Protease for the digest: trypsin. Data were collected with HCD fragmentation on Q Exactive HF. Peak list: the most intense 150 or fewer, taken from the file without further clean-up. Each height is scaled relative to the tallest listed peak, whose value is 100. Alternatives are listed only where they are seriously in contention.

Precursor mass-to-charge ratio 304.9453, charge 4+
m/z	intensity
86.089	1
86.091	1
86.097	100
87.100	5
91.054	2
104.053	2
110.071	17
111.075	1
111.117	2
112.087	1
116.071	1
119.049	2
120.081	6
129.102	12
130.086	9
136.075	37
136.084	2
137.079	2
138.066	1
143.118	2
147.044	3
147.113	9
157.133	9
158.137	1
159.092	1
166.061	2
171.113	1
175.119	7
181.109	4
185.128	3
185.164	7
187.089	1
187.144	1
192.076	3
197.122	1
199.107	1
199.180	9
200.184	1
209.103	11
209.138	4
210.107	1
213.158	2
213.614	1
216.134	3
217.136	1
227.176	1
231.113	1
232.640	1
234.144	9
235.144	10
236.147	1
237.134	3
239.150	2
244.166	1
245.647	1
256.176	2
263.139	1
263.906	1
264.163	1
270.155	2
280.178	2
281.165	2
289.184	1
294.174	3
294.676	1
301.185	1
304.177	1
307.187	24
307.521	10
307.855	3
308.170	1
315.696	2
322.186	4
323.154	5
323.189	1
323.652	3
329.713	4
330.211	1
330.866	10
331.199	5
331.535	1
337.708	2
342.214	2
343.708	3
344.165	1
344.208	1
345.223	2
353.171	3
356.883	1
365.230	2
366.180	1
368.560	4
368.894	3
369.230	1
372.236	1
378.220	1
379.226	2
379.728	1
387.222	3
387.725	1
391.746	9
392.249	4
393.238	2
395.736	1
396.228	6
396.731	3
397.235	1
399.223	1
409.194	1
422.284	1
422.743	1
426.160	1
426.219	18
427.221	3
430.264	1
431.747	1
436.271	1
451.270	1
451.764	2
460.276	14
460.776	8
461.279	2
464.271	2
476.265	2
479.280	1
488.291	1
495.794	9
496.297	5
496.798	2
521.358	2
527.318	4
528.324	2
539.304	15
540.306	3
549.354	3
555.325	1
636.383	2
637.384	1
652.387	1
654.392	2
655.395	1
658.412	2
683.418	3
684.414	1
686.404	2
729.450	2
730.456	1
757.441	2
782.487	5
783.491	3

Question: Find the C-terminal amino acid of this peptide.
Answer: Lysine, written K.

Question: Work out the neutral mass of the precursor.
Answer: From (m/z − 1.00728) × 4 we get 1215.752 Da.

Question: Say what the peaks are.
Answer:
- 86.097: immonium L/I
- 87.100: immonium L/I iso1
- 110.071: immonium H
- 111.075: immonium H iso1
- 112.087: immonium R-NH3
- 129.102: y1-H2O
- 130.086: y1-NH3
- 147.113: y1
- 157.133: int LA-CO
- 158.137: int LA-CO iso1
- 181.109: int AH-CO
- 185.128: int LA
- 199.180: a2
- 200.184: a2 iso1
- 209.103: int AH
- 209.138: int HV-CO
- 210.107: int AH iso1
- 216.134: y2-H2O
- 217.136: y2-H2O iso1
- 227.176: b2
- 234.144: y2
- 237.134: int HV
- 256.176: int VR
- 264.163: y5 2+
- 307.187: y8 3+
- 307.521: y8 3+ iso1
- 307.855: y8 3+ iso2
- 308.170: int AHV
- 322.186: int LAH
- 323.189: int LAH iso1
- 330.866: y9 3+
- 331.199: y9 3+ iso1
- 331.535: y9 3+ iso2
- 342.214: y6 2+
- 368.560: y10 3+
- 368.894: y10 3+ iso1
- 369.230: y10 3+ iso2
- 391.746: y7 2+
- 392.249: y7 2+ iso1
- 430.264: y4
- 451.270: y8-H2O 2+
- 451.764: y8-NH3 2+
- 460.276: y8 2+
- 460.776: y8 2+ iso1
- 461.279: y8 2+ iso2
- 464.271: int AHVR
- 495.794: y9 2+
- 496.297: y9 2+ iso1
- 496.798: y9 2+ iso2
- 527.318: y5
- 528.324: y5 iso1
- 683.418: y6
- 782.487: y7
- 783.491: y7 iso1

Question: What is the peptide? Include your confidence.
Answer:
* LLAHVRPPVSK	fairly high, 90%

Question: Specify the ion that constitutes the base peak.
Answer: The signal at m/z 86.097 is annotated immonium L/I: the immonium ion of leucine or isoleucine.

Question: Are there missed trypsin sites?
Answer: No site was missed.

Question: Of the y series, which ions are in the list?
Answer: y1, y2, y4, y5, y6, y7, y8, y9 and y10.